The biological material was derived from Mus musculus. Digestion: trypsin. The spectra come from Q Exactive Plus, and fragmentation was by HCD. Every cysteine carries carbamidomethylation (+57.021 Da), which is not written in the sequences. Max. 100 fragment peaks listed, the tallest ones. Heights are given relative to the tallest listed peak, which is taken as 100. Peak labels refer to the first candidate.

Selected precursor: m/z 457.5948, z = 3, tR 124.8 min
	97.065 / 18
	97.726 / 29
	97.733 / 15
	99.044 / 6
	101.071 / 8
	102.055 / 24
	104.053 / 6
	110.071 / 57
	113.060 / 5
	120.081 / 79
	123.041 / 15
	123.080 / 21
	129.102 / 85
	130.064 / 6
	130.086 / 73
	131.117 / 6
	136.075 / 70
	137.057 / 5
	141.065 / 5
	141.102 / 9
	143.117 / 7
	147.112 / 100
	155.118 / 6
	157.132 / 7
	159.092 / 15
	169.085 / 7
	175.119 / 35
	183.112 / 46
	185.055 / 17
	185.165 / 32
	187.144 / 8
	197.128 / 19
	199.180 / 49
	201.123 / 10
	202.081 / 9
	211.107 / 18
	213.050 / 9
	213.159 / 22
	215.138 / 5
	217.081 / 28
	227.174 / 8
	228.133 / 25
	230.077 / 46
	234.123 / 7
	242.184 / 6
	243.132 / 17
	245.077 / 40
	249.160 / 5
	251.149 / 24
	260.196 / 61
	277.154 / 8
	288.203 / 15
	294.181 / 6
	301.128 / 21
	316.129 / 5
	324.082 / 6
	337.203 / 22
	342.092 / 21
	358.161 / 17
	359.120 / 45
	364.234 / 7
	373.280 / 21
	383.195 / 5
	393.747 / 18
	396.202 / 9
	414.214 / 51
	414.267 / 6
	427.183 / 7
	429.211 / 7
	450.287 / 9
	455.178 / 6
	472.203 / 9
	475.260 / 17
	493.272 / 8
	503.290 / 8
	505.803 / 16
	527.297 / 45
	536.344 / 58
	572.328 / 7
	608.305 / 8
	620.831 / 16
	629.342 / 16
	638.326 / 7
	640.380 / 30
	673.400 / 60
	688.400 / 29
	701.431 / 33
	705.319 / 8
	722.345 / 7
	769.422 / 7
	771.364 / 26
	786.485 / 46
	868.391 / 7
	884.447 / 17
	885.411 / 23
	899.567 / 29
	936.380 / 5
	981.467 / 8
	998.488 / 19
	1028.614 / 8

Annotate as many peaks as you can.
y1+ = 147.112 | y1-H2O+ = 129.102 | y1-NH3+ = 130.086 | Y immonium = 136.075 | y2+ = 260.196 | y5+ = 673.400 | y4+ = 536.344 | H immonium = 110.071 | LHY internal = 414.214 | y6+ = 786.485 | LLHY internal = 527.297 | NDE internal = 359.120 | y7+ = 899.567 | b2+ = 228.133 | E immonium = 102.055 | y5++ = 337.203 | y3+ = 373.280 | b8+ = 998.488 | b2-NH3+ = 211.107 | y6++ = 393.747 | DEL internal = 358.161 | y8-H2O++ = 505.803 | y10++ = 629.342 | y10-NH3++ = 620.831 | b4+ = 472.203 | y7++ = 450.287 | b8-NH3+ = 981.467 | ELLH internal = 493.272 | y8+ = 1028.614 | y3++ = 187.144 | LLH internal = 364.234 | y9++ = 572.328 | b4-NH3+ = 455.178 | y2-H2O+ = 242.184

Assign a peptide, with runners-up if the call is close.
#1 LNDELLHYILK - confident